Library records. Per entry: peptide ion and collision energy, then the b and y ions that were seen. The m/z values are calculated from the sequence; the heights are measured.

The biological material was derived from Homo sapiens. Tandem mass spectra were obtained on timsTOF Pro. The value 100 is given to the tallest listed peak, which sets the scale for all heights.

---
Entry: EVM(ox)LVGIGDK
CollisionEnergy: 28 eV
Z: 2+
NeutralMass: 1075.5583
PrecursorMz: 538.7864
msms:
  - [489.238, 100, "b4"]
  - [376.154, 89, "b3"]
  - [588.335, 88, "y6"]
  - [319.161, 69, "y3"]
  - [489.267, 54, "y5"]
  - [701.419, 52, "y7"]
  - [848.455, 42, "y8"]

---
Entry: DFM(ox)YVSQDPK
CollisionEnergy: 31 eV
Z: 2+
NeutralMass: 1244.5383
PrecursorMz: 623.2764
msms:
  - [263.103, 100, "b2"]
  - [244.166, 85, "y2"]
  - [410.138, 76, "b3"]
  - [983.450, 69, "y8"]
  - [836.415, 58, "y7"]
  - [573.201, 48, "b4"]
  - [487.251, 45, "y4"]
  - [359.193, 37, "y3"]
  - [574.283, 35, "y5"]
  - [673.352, 35, "y6"]

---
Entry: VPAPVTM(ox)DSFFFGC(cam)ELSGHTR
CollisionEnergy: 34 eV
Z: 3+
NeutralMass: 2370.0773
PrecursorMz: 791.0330
msms:
  - [582.267, 100, "y10²⁺"]
  - [670.363, 78, "y6"]
  - [557.279, 64, "y5"]
  - [830.365, 58, "y14²⁺"]
  - [470.247, 58, "y4"]
  - [799.406, 55, "y7"]
  - [1061.497, 53, "b10"]
  - [508.733, 50, "y9²⁺"]
  - [400.206, 49, "y7²⁺"]
  - [464.287, 48, "b5"]
  - [1208.566, 47, "b11"]
  - [480.222, 45, "y8²⁺"]
  - [1048.466, 44, "b19²⁺"]
  - [772.851, 43, "y13²⁺"]
  - [335.685, 43, "y6²⁺"]
  - [1052.467, 37, "y18²⁺"]
  - [413.226, 33, "y3"]
  - [729.335, 31, "y12²⁺"]
  - [959.436, 26, "y8"]
  - [565.334, 25, "b6"]
  - [655.801, 25, "y11²⁺"]
  - [1087.985, 24, "y19²⁺"]
  - [1163.526, 22, "y10"]
  - [268.166, 21, "b3"]
  - [827.397, 21, "b8"]
  - [914.429, 21, "b9"]
  - [1016.458, 18, "y9"]
  - [712.370, 14, "b7"]
  - [1355.634, 10, "b12"]
  - [954.406, 5, "y16²⁺"]
  - [1310.595, 4, "y11"]

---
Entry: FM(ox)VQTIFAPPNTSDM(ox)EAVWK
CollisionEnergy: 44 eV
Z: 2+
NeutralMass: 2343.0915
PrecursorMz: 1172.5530
msms:
  - [333.192, 100, "y2"]
  - [954.475, 90, "b8"]
  - [432.261, 84, "y3"]
  - [394.180, 74, "b3"]
  - [623.286, 61, "b5"]
  - [779.376, 58, "y6"]
  - [522.238, 58, "b4"]
  - [736.370, 51, "b6"]
  - [981.435, 51, "y8"]
  - [1608.736, 9, "y14"]
  - [1390.631, 8, "y12"]
  - [883.438, 8, "b7"]
  - [1196.525, 8, "y10"]

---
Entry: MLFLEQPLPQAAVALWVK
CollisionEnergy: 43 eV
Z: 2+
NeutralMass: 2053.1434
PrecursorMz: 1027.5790
msms:
  - [392.200, 100, "b3"]
  - [762.385, 56, "b6"]
  - [1082.636, 54, "y10"]
  - [505.284, 28, "b4"]
  - [859.438, 15, "b7"]

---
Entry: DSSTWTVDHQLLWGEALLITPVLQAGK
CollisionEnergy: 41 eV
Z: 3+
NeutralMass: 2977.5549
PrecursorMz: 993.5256
msms:
  - [676.911, 100, "y13²⁺"]
  - [407.245, 61, "y8²⁺"]
  - [712.435, 55, "y7"]
  - [1027.005, 45, "b18²⁺"]
  - [579.247, 34, "b10²⁺"]
  - [403.230, 29, "y4"]
  - [1294.715, 28, "y23²⁺"]
  - [785.370, 27, "b13²⁺"]
  - [813.483, 25, "y8"]
  - [878.402, 25, "b15²⁺"]
  - [970.463, 22, "b17²⁺"]
  - [892.368, 22, "b8"]
  - [1029.427, 20, "b9"]
  - [1039.651, 19, "y10"]
  - [913.921, 18, "b16²⁺"]
  - [1569.733, 17, "b13"]
  - [926.567, 16, "y9"]
  - [1270.570, 12, "b11"]

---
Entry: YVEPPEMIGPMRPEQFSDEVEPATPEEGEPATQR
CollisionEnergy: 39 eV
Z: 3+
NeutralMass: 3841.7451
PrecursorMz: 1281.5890
msms:
  - [572.315, 100, "y5"]
  - [691.831, 95, "y13²⁺"]
  - [1113.517, 83, "y10"]
  - [1231.056, 69, "b21²⁺"]
  - [758.379, 62, "y7"]
  - [1511.697, 45, "y14"]
  - [1677.766, 41, "y30²⁺"]
  - [1382.655, 33, "y13"]
  - [959.454, 24, "b8"]

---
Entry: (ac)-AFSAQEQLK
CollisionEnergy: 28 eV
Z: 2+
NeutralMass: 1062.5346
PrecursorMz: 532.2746
msms:
  - [803.426, 100, "y7"]
  - [261.123, 64, "b2"]
  - [419.193, 35, "b4"]
  - [517.298, 31, "y4"]
  - [645.357, 30, "y5"]
  - [917.436, 29, "b8"]
  - [388.255, 26, "y3"]
  - [676.294, 19, "b6"]

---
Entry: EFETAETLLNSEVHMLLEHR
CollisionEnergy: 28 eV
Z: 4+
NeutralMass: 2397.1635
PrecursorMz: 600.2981
msms:
  - [739.383, 100, "y12²⁺"]
  - [468.248, 79, "y7²⁺"]
  - [682.841, 66, "y11²⁺"]
  - [625.819, 65, "y10²⁺"]
  - [312.178, 55, "y2"]
  - [1364.622, 53, "b12"]
  - [441.220, 52, "y3"]
  - [406.161, 51, "b3"]
  - [582.303, 47, "y9²⁺"]
  - [554.305, 44, "y4"]
  - [946.488, 43, "y16²⁺"]
  - [795.925, 42, "y13²⁺"]
  - [846.448, 37, "y14²⁺"]
  - [808.336, 35, "b7"]
  - [935.488, 35, "y7"]
  - [578.246, 34, "b5"]
  - [667.389, 34, "y5"]
  - [707.288, 31, "b6"]
  - [798.429, 31, "y6"]
  - [1163.599, 23, "y9"]
  - [1364.674, 22, "y11"]
  - [1034.556, 19, "y8"]
  - [921.420, 15, "b8"]

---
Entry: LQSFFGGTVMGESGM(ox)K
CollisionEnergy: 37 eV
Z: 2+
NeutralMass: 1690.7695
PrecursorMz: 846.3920
msms:
  - [242.150, 100, "b2"]
  - [624.266, 95, "y6"]
  - [755.306, 94, "y7"]
  - [329.182, 73, "b3"]
  - [1069.465, 50, "y11"]
  - [438.202, 49, "y4"]
  - [567.244, 37, "y5"]
  - [1450.634, 34, "y14"]
  - [854.375, 32, "y8"]
  - [937.478, 27, "b9"]
  - [737.362, 25, "b7"]
  - [623.319, 22, "b5"]
  - [1012.444, 21, "y10"]
  - [1216.534, 18, "y12"]
  - [476.250, 18, "b4"]
  - [955.422, 7, "y9"]